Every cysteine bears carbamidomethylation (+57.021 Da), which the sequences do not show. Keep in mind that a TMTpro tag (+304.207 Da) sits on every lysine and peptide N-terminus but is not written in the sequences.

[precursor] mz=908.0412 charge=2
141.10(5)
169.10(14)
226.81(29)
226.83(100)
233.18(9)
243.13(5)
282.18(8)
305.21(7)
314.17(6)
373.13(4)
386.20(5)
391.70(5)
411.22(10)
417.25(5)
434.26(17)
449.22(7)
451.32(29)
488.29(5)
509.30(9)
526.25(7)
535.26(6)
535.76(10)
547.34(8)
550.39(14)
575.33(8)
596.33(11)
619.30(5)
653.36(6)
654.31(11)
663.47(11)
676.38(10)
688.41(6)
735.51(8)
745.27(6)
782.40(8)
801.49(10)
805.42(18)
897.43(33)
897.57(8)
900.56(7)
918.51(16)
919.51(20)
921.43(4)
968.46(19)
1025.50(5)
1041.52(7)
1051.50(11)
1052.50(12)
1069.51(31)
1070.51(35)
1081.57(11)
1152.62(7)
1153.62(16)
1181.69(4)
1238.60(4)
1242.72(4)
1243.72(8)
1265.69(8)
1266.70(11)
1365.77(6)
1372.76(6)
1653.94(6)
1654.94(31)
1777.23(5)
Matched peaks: 305.21: whole tag; 434.26: b1+; 451.32: y1+; 547.34: b2+; 550.39: y2+; 663.47: y3+; 676.38: b3+; 805.42: b4+; 897.57: y5+; 918.51: b5+; 1081.57: b6+; 1152.62: b7+; 1265.69: b8+; 1266.70: b8+ isotope
Top hit: EIEEIYALVK (99%)
Bonds covered: 9 of 9
Protein: L,D-TPase catalytic domain-containing protein (Bd0553, Q6MQC2)
Measured neutral mass: 1814.068 Da
Stretches of unproven order: none

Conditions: The sample is from Bdellovibrio bacteriovorus HD100. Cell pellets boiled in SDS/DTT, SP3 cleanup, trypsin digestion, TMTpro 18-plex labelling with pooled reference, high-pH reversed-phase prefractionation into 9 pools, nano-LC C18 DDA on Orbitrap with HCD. Sample details: strain: HD100 and K-12 MG1655; material: cell pellet; genotype: wild type; medium: Ca/HEPES buffer. The proteins were cleaved with trypsin. Mass spectrometer used: Orbitrap Fusion Lumos.